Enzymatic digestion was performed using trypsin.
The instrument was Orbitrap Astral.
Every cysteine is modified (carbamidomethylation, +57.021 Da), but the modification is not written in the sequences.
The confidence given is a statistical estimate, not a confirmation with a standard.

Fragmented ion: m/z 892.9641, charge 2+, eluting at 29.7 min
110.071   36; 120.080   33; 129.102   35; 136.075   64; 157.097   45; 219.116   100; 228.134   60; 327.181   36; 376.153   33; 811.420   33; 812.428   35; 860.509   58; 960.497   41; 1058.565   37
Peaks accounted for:
812.43	y7
1058.57	y9
157.10	b2
228.13	b3
129.10	a2
120.08	Imm-F
Assignment: VGAVDGDIVFFGADKFK
Reliability: fairly high, 90%
Modified residues: none; Matched intensity: 38%; Observed mass: 1783.914 Da; Order not shown by the fragments: V1-G2, V4-I8, V9-F10, F11-K17